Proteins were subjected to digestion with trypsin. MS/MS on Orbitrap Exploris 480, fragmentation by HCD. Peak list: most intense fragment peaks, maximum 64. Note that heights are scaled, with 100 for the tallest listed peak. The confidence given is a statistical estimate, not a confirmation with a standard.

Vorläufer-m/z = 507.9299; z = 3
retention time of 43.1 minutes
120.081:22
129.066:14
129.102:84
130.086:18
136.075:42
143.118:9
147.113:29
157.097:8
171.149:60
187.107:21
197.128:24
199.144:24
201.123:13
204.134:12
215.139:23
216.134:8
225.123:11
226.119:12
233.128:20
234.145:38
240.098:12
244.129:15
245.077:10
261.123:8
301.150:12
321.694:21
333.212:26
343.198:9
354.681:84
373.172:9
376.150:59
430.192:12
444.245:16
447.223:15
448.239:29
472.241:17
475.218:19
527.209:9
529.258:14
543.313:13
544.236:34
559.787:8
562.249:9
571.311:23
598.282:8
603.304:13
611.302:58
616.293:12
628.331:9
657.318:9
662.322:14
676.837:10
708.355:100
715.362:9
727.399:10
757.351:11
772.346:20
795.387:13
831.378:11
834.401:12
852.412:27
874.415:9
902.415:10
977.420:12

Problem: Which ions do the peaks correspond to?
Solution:
- 708.355: y6
- 354.681: y6^2+
- 129.102: y1-H2O
- 171.149: a2
- 376.150: internal PYD
- 611.302: y5
- 136.075: imm. Y
- 234.145: y2
- 448.239: y4
- 147.113: y1
- 852.412: y8
- 333.212: y3
- 199.144: b2
- 571.311: b5
- 187.107: internal VS
- 233.128: internal PY-CO
- 475.218: internal PYDV
- 130.086: y1-NH3
- 472.241: internal VKDE
- 244.129: internal KD
- 529.258: b10-NH3^2+
- 662.322: y12^2+
- 795.387: y7
- 543.313: a5
- 834.401: y8-H2O
- 245.077: internal DE
- 727.399: b7
- 373.172: internal KDE
- 562.249: internal PYDVS
- 343.198: internal VKD
- 598.282: y11^2+
- 216.134: y2-H2O
- 157.097: internal VG
- 261.123: internal PY

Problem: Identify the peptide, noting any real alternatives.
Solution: VVKDEVGSPYDVSK [99%]

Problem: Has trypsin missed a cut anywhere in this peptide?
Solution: 1 missed, following K3.

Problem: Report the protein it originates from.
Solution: Small acidic protein-like domain-containing protein (AXG93_2841s1210, A0A176WR45), residues 637 to 650.